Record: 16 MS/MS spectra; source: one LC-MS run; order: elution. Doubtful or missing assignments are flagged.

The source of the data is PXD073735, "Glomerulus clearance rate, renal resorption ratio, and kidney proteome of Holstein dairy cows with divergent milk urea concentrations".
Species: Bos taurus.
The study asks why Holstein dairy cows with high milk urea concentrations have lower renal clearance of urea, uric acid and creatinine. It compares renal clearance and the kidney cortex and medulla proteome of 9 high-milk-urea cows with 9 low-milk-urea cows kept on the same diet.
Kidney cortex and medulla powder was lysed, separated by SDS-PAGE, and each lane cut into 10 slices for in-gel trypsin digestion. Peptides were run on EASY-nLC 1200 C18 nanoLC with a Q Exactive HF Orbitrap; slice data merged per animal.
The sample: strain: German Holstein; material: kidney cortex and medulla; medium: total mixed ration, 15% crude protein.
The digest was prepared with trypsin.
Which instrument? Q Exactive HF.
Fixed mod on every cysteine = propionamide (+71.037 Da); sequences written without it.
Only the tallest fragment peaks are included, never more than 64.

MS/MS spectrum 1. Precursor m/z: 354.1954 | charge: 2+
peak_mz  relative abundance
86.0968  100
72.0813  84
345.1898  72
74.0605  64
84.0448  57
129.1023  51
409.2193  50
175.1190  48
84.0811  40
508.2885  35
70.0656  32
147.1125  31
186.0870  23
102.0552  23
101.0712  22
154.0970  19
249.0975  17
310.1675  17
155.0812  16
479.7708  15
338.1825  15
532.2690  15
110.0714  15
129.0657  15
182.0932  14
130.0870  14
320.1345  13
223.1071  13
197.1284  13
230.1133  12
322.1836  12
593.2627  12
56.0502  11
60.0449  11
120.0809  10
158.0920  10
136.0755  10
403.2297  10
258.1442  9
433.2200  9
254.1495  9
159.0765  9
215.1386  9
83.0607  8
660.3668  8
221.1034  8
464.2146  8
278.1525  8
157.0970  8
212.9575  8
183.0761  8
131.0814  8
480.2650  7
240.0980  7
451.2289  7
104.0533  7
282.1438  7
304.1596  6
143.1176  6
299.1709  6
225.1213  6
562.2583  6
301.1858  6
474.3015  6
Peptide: GVAASFR
Match confidence: strong, 90%
Molecular formula: C31H50N10O9 | Precursor mass error: +0.0 ppm | Share of listed intensity explained: 30% | Residues whose order the peaks leave open: G1-V2
Peak identities:
ion	m/z
immonium S	60.0449
immonium V	72.0813
immonium F	120.0809
a2	129.1023
b2	157.0970
y1-NH3	158.0920
y1	175.1190
internal AAS	230.1133
b4	299.1709
y2	322.1836
p-H2O++	345.1898
y3	409.2193

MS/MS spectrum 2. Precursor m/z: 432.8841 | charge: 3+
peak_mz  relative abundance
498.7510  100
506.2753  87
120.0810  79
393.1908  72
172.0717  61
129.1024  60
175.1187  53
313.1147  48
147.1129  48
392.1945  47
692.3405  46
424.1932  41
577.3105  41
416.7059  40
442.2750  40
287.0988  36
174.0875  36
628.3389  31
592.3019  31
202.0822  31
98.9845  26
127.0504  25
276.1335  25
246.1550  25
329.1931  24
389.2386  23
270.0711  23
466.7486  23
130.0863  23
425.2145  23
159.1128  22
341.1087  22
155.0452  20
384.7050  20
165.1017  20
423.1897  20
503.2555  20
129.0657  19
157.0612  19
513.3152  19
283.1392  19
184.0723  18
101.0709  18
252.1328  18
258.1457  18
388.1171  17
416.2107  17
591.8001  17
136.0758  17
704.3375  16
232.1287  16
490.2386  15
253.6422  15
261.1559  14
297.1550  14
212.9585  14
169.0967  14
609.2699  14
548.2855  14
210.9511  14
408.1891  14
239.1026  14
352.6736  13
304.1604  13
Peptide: NSVFQQGM(ox)KNK
Match confidence: very strong, 99%
Molecular formula: C54H89N17O18S | Precursor mass error: +1.0 ppm | Share of listed intensity explained: 34% | Residues whose order the peaks leave open: G7-K9
Peak identities:
ion	m/z
immonium Q	101.0709
immonium F	120.0810
y1-H2O	129.1024
y1-NH3	130.0863
y1	147.1129
a2	174.0875
b2-H2O	184.0723
b2	202.0822
y2	261.1559
b3-H2O	283.1392
y5++	297.1550
y6-NH3++	352.6736
y7-NH3++	416.7059
y7++	425.2145
y8-CH4SO++	466.7486
y8-NH3++	490.2386
y8++	498.7510
y9++	548.2855
y10++	591.8001
b6	704.3375
Looks chimeric with: GNDAIM(ox)AR/2 at m/z 432.21, with b2 172.0717, y1 175.1187, y2 246.1550, b3 287.0988, y3 393.1908, y4 506.2753, y5 577.3105, y6 692.3405

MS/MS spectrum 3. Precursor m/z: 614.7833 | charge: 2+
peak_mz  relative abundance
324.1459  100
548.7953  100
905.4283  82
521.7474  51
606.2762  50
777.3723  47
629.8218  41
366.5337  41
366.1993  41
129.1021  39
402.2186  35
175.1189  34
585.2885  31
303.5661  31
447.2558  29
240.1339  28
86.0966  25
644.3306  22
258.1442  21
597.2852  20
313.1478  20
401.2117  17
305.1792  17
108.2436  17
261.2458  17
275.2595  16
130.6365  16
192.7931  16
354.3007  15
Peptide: WHQGVNCASR
Match confidence: strong, 90%
Molecular formula: C51H77N19O15S | Precursor mass error: -3.8 ppm | Share of listed intensity explained: 36% | Residues whose order the peaks leave open: G4-S9
Peak identities:
ion	m/z
y1	175.1189
b2	324.1459
y9++	521.7474
p-NH3++	606.2762
y7	777.3723
y8	905.4283

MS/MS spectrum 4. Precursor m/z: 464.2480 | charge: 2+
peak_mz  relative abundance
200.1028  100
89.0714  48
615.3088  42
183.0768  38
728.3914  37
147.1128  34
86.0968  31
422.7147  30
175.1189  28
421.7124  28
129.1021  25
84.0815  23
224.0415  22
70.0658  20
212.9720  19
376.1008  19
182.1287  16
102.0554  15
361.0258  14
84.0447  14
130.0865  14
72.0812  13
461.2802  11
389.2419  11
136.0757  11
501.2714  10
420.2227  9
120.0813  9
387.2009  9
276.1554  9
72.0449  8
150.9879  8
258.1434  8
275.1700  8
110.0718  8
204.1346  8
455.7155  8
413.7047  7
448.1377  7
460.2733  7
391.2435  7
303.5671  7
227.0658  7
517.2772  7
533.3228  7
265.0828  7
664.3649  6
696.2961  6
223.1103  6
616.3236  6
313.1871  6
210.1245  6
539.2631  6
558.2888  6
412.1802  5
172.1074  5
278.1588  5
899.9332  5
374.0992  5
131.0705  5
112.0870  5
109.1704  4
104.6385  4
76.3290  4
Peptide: AQLGGPEAGK
Match confidence: very strong, 99%
Molecular formula: C39H66N12O14 | Precursor mass error: -0.8 ppm | Share of listed intensity explained: 48% | Residues whose order the peaks leave open: A1-Q2, P6-E7
Peak identities:
ion	m/z
immonium P	70.0658
immonium E-H2O	84.0447
immonium K-NH3	84.0815
immonium L/I	86.0968
immonium E	102.0554
y1-H2O	129.1021
y1-NH3	130.0865
y1	147.1128
a2	172.1074
b2-NH3	183.0768
b2	200.1028
y2	204.1346
y3-NH3	258.1434
y3	275.1700
b3	313.1871
y5	501.2714
y6	558.2888
y7	615.3088
y8	728.3914

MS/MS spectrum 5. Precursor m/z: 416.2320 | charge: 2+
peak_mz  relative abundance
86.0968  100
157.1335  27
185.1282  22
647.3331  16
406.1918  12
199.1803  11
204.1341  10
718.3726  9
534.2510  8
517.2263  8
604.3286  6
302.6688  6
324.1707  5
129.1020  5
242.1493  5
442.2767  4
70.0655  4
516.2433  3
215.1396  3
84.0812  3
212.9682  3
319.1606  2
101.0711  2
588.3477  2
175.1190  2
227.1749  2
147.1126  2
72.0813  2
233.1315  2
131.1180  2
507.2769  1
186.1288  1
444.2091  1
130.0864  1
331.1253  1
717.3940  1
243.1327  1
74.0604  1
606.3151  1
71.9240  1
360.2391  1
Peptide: LAIQSDGK
Match confidence: very strong, 99%
Molecular formula: C35H62N10O13 | Precursor mass error: -0.4 ppm | Share of listed intensity explained: 80% | Residues whose order the peaks leave open: none
Peak identities:
ion	m/z
immonium K-NH3	84.0812
immonium L/I	86.0968
immonium Q	101.0711
y1-H2O	129.1020
y1-NH3	130.0864
y1	147.1126
a2	157.1335
b2	185.1282
y2	204.1341
internal IQ	242.1493
y3	319.1606
y6++	324.1707
internal QSD	331.1253
y4	406.1918
internal IQSD	444.2091
y5-H2O	516.2433
y5-NH3	517.2263
y5	534.2510
y6	647.3331
y7	718.3726

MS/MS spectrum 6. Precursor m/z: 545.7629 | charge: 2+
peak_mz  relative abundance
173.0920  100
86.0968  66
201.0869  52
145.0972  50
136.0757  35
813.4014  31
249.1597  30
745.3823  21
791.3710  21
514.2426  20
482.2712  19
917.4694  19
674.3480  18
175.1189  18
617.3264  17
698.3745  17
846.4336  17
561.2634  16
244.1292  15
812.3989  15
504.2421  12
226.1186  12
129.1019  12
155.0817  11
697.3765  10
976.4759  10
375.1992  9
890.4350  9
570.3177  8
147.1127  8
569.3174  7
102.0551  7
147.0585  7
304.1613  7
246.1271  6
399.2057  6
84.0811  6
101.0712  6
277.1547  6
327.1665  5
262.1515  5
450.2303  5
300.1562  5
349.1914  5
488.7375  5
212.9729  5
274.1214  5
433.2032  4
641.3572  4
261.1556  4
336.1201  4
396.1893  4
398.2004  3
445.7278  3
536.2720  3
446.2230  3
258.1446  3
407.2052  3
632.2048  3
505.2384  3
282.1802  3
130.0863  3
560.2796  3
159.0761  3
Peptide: AEVCIENNK
Match confidence: very strong, 99%
Molecular formula: C44H75N13O17S | Precursor mass error: -1.1 ppm | Share of listed intensity explained: 41% | Residues whose order the peaks leave open: A1-E2
Peak identities:
ion	m/z
immonium K-NH3	84.0811
immonium L/I	86.0968
immonium E	102.0551
y1-H2O	129.1019
y1-NH3	130.0863
y1	147.1127
a2	173.0920
b2	201.0869
y2-NH3	244.1292
y2	261.1556
b3	300.1562
y3	375.1992
y6++	396.1893
y7++	445.7278
y4	504.2421
y5	617.3264
y6	791.3710
y7	890.4350
Looks chimeric with: TAATALQEER/2 at m/z 545.28, with y1 175.1189, y2 304.1613, y3 433.2032, y4 561.2634, y5 674.3480, y6 745.3823, y7 846.4336, y8 917.4694

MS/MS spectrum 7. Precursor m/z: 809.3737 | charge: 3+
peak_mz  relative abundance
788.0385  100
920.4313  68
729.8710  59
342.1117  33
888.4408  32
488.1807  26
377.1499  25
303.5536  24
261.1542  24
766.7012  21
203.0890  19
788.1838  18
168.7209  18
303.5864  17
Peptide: (pyro)-QTM(ox)QVDEHPRPQTTM(ox)EQLNK
Match confidence: weak, 60%
Peak identities:
ion	m/z
y2	261.1542
b3-H2O	342.1117
internal TM(ox)Q	377.1499
b4	488.1807
y12++	729.8710
p-CH4SO+++	788.0385
y15-CH4SO++	888.4408
y15++	920.4313

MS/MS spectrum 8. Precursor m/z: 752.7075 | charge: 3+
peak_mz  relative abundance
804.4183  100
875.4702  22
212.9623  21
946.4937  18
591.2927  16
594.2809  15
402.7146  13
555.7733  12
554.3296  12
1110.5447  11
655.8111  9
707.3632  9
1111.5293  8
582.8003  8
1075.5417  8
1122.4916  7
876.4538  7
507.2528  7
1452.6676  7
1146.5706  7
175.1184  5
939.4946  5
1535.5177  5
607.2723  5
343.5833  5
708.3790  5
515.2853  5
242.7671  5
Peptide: KGPLASPGTEGDAEAAPLSSSSAR
Match confidence: strong, 90%
Molecular formula: C93H154N28O37 | Precursor mass error: -1.0 ppm | Share of listed intensity explained: 76% | Residues whose order the peaks leave open: K1-S6, P7-D12, S20-A23
Peak identities:
ion	m/z
y1	175.1184
y8++	402.7146
y5	507.2528
b6	554.3296
b12++	555.7733
b13++	591.2927
y6	594.2809
b14++	655.8111
y7	707.3632
y8	804.4183
y9	875.4702
y10	946.4937
y11	1075.5417
b12	1110.5447
y12	1146.5706
b16	1452.6676

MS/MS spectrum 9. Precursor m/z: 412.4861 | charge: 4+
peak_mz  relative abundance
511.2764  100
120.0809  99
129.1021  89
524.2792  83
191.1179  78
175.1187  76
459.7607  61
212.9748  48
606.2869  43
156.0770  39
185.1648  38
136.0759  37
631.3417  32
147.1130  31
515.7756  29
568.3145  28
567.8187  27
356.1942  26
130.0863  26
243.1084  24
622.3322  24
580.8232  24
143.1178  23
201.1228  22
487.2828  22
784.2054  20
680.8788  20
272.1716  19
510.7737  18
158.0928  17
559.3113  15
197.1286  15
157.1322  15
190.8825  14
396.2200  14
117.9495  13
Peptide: TGKVTLEYRPVIDR
Match confidence: strong, 90%
Molecular formula: C73H123N21O22 | Precursor mass error: +0.1 ppm | Share of listed intensity explained: 32% | Residues whose order the peaks leave open: T1-K3, Y8-D13
Peak identities:
ion	m/z
immonium Y	136.0759
y1-NH3	158.0928
y1	175.1187
y7++	459.7607
b5	487.2828
y8-NH3++	515.7756
y8++	524.2792
y9++	580.8232
y10-H2O++	622.3322
y10++	631.3417
y11++	680.8788

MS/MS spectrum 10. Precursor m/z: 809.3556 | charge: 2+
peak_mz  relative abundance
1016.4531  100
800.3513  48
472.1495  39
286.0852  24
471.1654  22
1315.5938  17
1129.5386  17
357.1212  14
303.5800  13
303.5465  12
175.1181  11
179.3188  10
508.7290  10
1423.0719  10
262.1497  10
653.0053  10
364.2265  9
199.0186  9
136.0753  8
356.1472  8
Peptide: QCADLPEEDEELR
Match confidence: strong, 90%
Molecular formula: C65H104N18O28S | Precursor mass error: -1.3 ppm | Share of listed intensity explained: 77% | Residues whose order the peaks leave open: Q1-C2, A3-D4, P6-L12
Peak identities:
ion	m/z
y1	175.1181
b2-NH3	286.0852
internal PEE	356.1472
b3-NH3	357.1212
b4-H2O	471.1654
b4-NH3	472.1495
y8++	508.7290
p-H2O++	800.3513
y8	1016.4531
y9	1129.5386
y11	1315.5938

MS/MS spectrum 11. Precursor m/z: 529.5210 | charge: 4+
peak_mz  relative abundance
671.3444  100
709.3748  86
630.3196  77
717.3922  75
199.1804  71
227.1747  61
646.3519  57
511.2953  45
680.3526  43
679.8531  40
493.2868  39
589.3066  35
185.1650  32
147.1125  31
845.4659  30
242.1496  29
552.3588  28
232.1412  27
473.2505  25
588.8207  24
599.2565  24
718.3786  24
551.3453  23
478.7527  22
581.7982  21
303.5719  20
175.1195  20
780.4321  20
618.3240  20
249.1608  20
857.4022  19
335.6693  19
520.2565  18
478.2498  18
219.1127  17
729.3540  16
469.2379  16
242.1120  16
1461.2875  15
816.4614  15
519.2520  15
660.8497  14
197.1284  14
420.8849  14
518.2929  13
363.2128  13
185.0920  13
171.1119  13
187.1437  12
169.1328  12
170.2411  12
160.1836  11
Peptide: FADQHVPGSPFSVKVTGEGR
Match confidence: strong, 90%
Molecular formula: C94H143N27O29 | Precursor mass error: +0.2 ppm | Share of listed intensity explained: 18% | Residues whose order the peaks leave open: F1-A2, D3-H5, G8-S9, P10-K14, T16-E18
Peak identities:
ion	m/z
y1	175.1195
b2	219.1127
y2	232.1412
y14+++	473.2505
y5	519.2520
y11++	588.8207
b5	599.2565
y6	618.3240
y13++	660.8497
y14++	709.3748

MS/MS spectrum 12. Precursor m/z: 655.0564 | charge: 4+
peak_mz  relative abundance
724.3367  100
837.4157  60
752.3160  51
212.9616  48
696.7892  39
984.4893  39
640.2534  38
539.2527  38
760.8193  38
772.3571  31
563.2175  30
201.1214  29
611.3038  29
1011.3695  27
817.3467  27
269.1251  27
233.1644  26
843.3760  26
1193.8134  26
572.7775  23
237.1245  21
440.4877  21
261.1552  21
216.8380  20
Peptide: HHVM(ox)NDM(ox)NPGNLQLFINAYNSR
Match confidence: strong, 90%
Molecular formula: C111H169N35O35S2 | Precursor mass error: +0.1 ppm | Share of listed intensity explained: 55% | Residues whose order the peaks leave open: H1-N8, P9-N11, N17-A18, Y19-R22
Peak identities:
ion	m/z
internal NPG	269.1251
y4	539.2527
b11++	640.2534
b12++	696.7892
y6	724.3367
b13-NH3++	752.3160
b13++	760.8193
y7	837.4157
y8	984.4893
b8	1011.3695

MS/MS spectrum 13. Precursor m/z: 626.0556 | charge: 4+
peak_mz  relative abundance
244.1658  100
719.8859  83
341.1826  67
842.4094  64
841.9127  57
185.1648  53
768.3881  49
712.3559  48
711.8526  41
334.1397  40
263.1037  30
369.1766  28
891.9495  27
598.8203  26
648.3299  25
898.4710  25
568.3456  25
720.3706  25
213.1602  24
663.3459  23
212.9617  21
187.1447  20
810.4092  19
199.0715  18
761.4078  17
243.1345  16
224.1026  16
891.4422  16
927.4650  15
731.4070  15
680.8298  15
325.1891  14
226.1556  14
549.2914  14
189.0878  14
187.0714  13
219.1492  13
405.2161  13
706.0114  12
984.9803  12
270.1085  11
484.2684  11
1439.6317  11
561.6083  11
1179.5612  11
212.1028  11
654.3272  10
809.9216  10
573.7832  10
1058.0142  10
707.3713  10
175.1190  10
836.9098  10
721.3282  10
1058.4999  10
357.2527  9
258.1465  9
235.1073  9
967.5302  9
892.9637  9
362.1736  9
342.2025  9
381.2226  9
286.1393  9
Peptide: ESAVFDAVM(ox)ICSGHHVYPNIPK
Match confidence: strong, 90%
Molecular formula: C111H169N29O33S2 | Precursor mass error: +2.2 ppm | Share of listed intensity explained: 48% | Residues whose order the peaks leave open: E1-V4, F5-A7, C11-H14, H15-V16, P18-N19, P21-K22
Peak identities:
ion	m/z
a2	189.0878
b2-H2O	199.0715
y2-H2O	226.1556
y2	244.1658
internal SAV	258.1465
b3-H2O	270.1085
internal DAV	286.1393
internal PNI	325.1891
internal FDA	334.1397
y3	357.2527
internal VFD	362.1736
b4-H2O	369.1766
internal SAVF	405.2161
y8++	484.2684
y14+++	561.6083
y5	568.3456
y12++	711.8526
y12++ iso1	712.3559
y6	731.4070
y13++	768.3881
y14++	841.9127
y14++ iso1	842.4094
y15++	891.4422
y15++ iso1	891.9495
y8	967.5302
y18++	1058.0142

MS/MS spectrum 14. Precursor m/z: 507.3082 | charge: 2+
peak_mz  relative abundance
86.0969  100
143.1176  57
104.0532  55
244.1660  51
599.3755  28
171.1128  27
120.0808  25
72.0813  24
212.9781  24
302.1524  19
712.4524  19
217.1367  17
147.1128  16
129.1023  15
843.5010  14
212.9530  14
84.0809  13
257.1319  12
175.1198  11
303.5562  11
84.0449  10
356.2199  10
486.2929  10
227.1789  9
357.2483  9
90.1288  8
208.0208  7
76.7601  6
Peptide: GLMILELPK
Match confidence: very strong, 99%
Molecular formula: C47H84N10O12S | Precursor mass error: +2.7 ppm | Share of listed intensity explained: 73% | Residues whose order the peaks leave open: G1-L2
Peak identities:
ion	m/z
immonium E-H2O	84.0449
immonium K-NH3	84.0809
immonium L/I	86.0969
immonium M	104.0532
y1-H2O	129.1023
a2	143.1176
y1	147.1128
b2	171.1128
y2	244.1660
b3	302.1524
internal ILE	356.2199
y3	357.2483
y4	486.2929
y5	599.3755
y6	712.4524
y7	843.5010

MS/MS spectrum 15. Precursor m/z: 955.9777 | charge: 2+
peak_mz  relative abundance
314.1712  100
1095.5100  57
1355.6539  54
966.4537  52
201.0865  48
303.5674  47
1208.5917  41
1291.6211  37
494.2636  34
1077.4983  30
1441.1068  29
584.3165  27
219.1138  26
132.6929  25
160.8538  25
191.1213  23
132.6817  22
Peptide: AELLEFLESQQESM(ox)IK
Match confidence: strong, 90%
Molecular formula: C83H135N19O30S | Precursor mass error: +3.4 ppm | Share of listed intensity explained: 61% | Residues whose order the peaks leave open: A1-E2, L4-E5, S9-E12, S13-K16
Peak identities:
ion	m/z
b2	201.0865
b3	314.1712
y4	494.2636
y8	966.4537
y9-H2O	1077.4983
y9	1095.5100
y10	1208.5917
y11	1355.6539

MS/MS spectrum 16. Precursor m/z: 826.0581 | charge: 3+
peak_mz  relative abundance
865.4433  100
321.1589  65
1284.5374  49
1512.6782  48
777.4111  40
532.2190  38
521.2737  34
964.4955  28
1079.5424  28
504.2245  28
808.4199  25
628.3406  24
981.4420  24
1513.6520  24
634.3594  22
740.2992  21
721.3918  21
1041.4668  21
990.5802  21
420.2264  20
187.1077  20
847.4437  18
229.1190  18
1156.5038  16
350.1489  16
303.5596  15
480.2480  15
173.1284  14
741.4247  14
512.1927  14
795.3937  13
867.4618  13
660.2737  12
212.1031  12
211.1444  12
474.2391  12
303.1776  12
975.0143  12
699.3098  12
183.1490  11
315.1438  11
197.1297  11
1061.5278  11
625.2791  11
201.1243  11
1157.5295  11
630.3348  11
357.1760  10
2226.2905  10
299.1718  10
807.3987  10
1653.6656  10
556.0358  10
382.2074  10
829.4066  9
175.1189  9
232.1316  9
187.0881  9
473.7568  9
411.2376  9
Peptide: (pyro)-QAYWQIHMDQLDVGSSLTVCK
Match confidence: very strong, 99%
Molecular formula: C109H166N28O34S2 | Precursor mass error: -1.5 ppm | Share of listed intensity explained: 61% | Residues whose order the peaks leave open: Q1-W4, I6-M8, C20-K21
Peak identities:
ion	m/z
internal SL-CO	173.1284
internal SL	201.1243
internal LD	229.1190
internal WQ	315.1438
y2	321.1589
internal YW	350.1489
internal DQL	357.1760
y3	420.2264
y9-H2O++	473.7568
y9-NH3++	474.2391
a4	504.2245
internal HMDQ	512.1927
y4	521.2737
b4	532.2190
y5	634.3594
b5	660.2737
b11++	699.3098
y6	721.3918
y7	808.4199
y8-H2O	847.4437
y8	865.4433
y9	964.4955
b8	1041.4668
y10-H2O	1061.5278
y10	1079.5424
b9	1156.5038
b10	1284.5374
b12	1512.6782